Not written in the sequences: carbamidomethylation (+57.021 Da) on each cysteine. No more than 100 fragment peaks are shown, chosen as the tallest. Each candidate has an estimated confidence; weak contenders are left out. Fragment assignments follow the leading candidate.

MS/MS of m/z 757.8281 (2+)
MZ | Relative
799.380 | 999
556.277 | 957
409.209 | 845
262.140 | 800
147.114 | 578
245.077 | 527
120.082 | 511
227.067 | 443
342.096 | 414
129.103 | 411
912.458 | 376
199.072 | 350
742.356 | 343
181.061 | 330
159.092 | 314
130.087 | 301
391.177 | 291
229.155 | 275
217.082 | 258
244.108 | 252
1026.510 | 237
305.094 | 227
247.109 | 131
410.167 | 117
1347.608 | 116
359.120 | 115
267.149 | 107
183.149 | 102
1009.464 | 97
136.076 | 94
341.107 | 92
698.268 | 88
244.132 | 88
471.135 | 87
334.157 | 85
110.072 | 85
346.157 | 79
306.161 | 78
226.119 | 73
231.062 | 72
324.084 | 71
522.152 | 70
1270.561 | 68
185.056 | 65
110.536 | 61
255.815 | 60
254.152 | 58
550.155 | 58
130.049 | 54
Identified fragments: 120.082 -> immonium F, 129.103 -> y1-H2O, 130.087 -> y1-NH3, 147.114 -> y1, 159.092 -> immonium W, 217.082 -> a2, 227.067 -> b2-H2O, 231.062 -> int DD, 244.108 -> int GW, 244.132 -> y2-H2O, 245.077 -> b2, 262.140 -> y2, 306.161 -> int WF-CO, 334.157 -> int WF, 342.096 -> b3-H2O, 359.120 -> int DEN, 391.177 -> int GWF, 409.209 -> y3, 471.135 -> b4-H2O, 556.277 -> y4, 698.268 -> b6-H2O, 742.356 -> y5, 799.380 -> y6, 912.458 -> y7, 1026.510 -> y8
Best hit: EDDENLGWFFDK [secure]
Modifications: none | Formula: C69H91N15O24 | Error: +3.6 ppm | Matched intensity: 77% | Backbone bonds with an ion: 9 of 11 | Source protein: N-acetyltransferase domain-containing protein (SMACR_01258, A0A8S8ZUM6) | Protein's organism: Sordaria macrospora

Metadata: This sample is of Sordaria macrospora origin. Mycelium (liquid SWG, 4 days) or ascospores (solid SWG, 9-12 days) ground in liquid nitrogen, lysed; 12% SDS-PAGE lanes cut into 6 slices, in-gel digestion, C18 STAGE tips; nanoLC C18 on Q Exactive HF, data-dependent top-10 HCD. Experimental condition: genotype: wild type; medium: SWG medium. The digestion used trypsin. Fragment spectra were generated by HCD and measured on Q Exactive HF.